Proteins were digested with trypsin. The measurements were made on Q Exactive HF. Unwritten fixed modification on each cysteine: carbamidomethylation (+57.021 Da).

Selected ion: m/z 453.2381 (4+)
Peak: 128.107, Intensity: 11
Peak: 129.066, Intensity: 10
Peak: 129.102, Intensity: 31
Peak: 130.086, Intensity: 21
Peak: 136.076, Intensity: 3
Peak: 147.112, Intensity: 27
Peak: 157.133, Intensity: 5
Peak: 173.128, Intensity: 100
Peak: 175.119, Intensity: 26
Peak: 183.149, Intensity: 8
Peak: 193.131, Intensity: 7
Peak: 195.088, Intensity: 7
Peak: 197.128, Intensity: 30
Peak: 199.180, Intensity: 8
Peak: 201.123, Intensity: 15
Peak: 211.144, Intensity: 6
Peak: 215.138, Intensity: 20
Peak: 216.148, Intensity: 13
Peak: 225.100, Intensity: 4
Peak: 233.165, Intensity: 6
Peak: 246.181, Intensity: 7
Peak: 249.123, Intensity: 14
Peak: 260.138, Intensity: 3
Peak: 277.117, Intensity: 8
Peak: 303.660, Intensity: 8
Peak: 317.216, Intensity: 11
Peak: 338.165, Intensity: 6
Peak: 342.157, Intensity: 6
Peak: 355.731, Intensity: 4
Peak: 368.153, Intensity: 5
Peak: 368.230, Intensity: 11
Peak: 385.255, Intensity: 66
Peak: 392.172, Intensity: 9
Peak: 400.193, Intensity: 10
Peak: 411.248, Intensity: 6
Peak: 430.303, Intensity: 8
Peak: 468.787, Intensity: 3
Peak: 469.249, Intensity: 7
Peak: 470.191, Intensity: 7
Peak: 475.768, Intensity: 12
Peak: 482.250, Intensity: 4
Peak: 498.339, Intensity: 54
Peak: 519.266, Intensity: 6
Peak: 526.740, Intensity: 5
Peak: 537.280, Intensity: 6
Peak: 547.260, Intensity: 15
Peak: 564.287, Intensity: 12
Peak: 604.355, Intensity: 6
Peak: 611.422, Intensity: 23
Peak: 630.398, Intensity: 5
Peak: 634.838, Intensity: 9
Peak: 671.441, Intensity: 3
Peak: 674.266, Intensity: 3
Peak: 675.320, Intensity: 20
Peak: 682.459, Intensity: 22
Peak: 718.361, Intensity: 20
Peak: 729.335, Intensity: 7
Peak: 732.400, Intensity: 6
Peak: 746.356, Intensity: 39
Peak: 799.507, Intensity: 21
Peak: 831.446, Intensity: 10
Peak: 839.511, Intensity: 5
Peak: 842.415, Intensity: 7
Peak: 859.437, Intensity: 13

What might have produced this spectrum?
SIFGHSMGGHGALQIGLK (prob. 90%)

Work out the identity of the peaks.
173.128 is a2 | 129.102 is y1-H2O | 147.112 is y1 | 799.507 is y8 | 130.086 is y1-NH3 | 201.123 is b2 | 317.216 is y3 | 634.838 is y13^2 | 430.303 is y4 | 469.249 is y14^3 | 537.280 is y16^3 | 342.157 is int. FGH | 671.441 is y6 | 468.787 is y9^2
Probable second peptide in the scan: NREFQAILPIR [z=3] - 175.119 is y1 | 385.255 is y3 | 400.193 is b3 | 498.339 is y4 | 547.260 is b4 | 611.422 is y5 | 675.320 is b5 | 682.459 is y6 | 746.356 is b6 | 859.437 is b7